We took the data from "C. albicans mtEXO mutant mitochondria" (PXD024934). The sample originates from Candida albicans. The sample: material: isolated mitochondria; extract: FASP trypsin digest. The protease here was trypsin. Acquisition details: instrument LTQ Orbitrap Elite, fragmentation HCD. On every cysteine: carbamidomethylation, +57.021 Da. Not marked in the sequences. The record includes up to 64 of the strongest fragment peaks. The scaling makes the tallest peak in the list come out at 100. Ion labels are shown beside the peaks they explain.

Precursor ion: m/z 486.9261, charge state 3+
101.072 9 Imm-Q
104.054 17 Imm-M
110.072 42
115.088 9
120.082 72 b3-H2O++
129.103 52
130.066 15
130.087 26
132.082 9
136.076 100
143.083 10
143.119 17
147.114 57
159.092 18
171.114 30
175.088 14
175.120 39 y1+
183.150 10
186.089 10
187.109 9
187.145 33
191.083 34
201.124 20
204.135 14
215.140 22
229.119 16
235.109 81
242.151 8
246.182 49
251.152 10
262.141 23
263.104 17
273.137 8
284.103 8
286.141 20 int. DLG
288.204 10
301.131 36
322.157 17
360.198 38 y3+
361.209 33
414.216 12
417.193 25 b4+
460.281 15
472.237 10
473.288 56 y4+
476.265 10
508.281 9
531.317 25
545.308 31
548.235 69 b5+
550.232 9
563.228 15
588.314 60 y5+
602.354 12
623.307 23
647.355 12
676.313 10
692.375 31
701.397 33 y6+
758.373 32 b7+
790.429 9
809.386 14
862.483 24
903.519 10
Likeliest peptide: KGACMPLLDLGQR
Estimated confidence: 99%
Modifications: only the fixed ones
Chemical formula: C61H107N19O18S2
Monoisotopic mass: 1457.7483 Da
Matched intensity: 29%
Species: Candida albicans
Residues whose order the peaks leave open: K1-C4, P6-L7, G11-Q12
Another precursor seems to contribute: YWDFVDK, 2+, precursor 486.73. Ions: y1+ 147.114, y2+ 262.141, y3+ 361.209, y4+ 508.281, y5+ 623.307, y6+ 809.386